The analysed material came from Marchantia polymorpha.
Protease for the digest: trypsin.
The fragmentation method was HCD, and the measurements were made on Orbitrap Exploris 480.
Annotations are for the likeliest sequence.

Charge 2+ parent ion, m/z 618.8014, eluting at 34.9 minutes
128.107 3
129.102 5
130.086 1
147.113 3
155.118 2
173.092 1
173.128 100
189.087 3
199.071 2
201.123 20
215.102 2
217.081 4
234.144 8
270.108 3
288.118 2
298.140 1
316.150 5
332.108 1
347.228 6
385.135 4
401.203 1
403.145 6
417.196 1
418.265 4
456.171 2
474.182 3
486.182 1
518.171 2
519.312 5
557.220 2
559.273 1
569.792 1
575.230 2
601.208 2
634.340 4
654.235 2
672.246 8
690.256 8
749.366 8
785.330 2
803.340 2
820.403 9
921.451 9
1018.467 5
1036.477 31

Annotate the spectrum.
147.11 y1 +K
234.14 y2 +S
347.23 y3 +I
418.27 y4 +A
519.31 y5 +T
634.34 y6 +D
749.37 y7 +D
820.40 y8 +A
921.45 y9 +T
1036.48 y10 +D
201.12 b2 +TV
316.15 b3 +D
417.20 b4 +T
129.10 y1-H2O
130.09 y1-NH3
1018.47 y10-H2O
559.27 y11-H2O^2+
298.14 b3-H2O
173.13 a2
173.09 int. TA
189.09 int. DT-CO
199.07 int. DT-H2O
215.10 int. VD
217.08 int. DT
270.11 int. DTA-H2O
288.12 int. DTA
332.11 int. DDT
401.20 int. DTAI
403.15 int. DTAD

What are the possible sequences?
TVDTADDTAISK
Assignment confidence: 99%

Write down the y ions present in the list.
y1, y2, y3, y4, y5, y6, y7, y8, y9 and y10.

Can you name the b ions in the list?
b2, b3 and b4.

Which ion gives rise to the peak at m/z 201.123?
mz=201.123; ion=b2; description=the first 2 residues (TV), charge 1+